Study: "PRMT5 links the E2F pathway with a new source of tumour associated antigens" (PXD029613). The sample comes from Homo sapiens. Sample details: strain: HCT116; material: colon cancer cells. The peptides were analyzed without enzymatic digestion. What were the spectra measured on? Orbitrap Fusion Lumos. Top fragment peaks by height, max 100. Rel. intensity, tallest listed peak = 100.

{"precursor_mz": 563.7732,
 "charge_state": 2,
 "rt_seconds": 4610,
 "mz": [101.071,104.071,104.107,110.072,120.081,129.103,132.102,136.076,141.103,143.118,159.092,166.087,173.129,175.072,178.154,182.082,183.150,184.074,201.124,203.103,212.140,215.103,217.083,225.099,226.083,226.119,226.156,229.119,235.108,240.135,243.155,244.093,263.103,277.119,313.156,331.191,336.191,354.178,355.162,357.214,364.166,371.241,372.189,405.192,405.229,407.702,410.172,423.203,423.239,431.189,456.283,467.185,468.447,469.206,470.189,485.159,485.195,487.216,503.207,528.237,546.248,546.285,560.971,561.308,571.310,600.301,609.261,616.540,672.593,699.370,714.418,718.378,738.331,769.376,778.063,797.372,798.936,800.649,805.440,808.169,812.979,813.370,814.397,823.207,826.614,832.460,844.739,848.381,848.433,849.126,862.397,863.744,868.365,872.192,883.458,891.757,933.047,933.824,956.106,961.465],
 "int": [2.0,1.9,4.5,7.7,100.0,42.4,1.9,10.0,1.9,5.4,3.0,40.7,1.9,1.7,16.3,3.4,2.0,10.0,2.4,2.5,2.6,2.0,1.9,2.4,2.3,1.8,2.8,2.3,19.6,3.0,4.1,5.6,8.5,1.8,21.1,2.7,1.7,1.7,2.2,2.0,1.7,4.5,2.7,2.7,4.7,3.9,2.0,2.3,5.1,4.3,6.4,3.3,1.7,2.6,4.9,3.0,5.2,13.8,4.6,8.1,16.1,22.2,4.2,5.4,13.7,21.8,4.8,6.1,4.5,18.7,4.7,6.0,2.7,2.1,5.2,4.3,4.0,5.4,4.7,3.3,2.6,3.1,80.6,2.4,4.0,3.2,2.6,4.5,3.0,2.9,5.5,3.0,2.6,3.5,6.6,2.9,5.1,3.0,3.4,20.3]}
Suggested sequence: NEKDIVDFF (99%)
Error: -2.1 ppm
Intensity explained: 52%
Bond coverage: 7 of 8
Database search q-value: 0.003
Measured neutral mass: 1125.532 Da
Order not fixed by the main ion series: N1-E2
Peak labels:
120.081: F immonium
166.087: y1
201.124: internal DI-CO
215.103: internal VD
226.083: b2-H2O
229.119: internal DI
235.108: b4-H2O^2
244.093: b2
263.103: internal DF
313.156: y2
354.178: b3-H2O
355.162: b3-NH3
357.214: internal KDI
372.189: b3
407.702: b7^2
410.172: y3-H2O
456.283: internal KDIV
469.206: b4-H2O
470.189: b4-NH3
487.216: b4
600.301: b5
699.370: b6
797.372: b7-NH3
814.397: b7
883.458: y7
961.465: b8